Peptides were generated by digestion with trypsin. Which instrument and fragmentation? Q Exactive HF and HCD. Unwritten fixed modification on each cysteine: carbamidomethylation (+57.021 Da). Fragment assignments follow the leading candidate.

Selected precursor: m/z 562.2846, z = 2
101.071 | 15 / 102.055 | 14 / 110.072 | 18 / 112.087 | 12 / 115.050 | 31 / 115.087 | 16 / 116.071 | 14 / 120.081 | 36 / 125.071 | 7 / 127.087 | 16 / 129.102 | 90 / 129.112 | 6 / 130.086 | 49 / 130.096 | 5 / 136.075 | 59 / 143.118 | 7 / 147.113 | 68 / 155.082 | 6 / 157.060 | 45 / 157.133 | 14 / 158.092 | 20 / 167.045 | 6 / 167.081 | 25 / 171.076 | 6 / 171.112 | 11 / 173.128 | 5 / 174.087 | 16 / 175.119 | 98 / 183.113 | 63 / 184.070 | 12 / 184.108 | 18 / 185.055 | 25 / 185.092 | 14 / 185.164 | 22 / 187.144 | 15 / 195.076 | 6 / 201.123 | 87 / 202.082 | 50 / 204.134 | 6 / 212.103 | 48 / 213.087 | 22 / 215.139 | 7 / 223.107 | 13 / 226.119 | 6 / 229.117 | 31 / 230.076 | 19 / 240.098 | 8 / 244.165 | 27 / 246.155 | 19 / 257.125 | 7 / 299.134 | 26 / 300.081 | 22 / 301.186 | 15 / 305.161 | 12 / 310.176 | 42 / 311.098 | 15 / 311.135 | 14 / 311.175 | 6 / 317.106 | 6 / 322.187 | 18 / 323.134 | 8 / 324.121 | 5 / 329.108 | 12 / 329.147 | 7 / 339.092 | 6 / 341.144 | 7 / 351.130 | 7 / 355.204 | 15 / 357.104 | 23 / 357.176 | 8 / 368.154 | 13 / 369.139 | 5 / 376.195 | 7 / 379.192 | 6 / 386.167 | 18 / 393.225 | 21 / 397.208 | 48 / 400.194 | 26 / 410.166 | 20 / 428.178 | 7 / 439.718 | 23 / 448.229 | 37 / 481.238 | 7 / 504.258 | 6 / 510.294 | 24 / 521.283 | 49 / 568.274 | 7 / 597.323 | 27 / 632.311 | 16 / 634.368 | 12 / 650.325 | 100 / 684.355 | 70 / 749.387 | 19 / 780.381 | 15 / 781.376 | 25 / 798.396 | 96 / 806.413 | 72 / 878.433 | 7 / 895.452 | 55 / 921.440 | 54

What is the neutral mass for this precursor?
Result 1122.555 Da; calc: (m/z − 1.00728) × 2.

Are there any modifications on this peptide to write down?
Negative.

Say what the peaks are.
- 147.113: y1 +K
- 310.176: y2 +Y
- 397.208: y3 +S
- 510.294: y4 +L
- 597.323: y5 +S
- 684.355: y6 +S
- 798.396: y7 +N
- 895.452: y8 +P
- 448.229: y8 2+
- 229.117: b2 +LD
- 129.102: y1-H2O
- 130.086: y1-NH3
- 780.381: y7-H2O
- 781.376: y7-NH3
- 439.718: y8-NH3 2+
- 201.123: a2
- 299.134: int. PNS
- 386.167: int. PNSS
- 136.075: immonium Y

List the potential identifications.
LDPNSSLSYK [high, 99%]

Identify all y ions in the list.
y1, y2, y3, y4, y5, y6, y7 and y8.

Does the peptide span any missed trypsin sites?
It has none.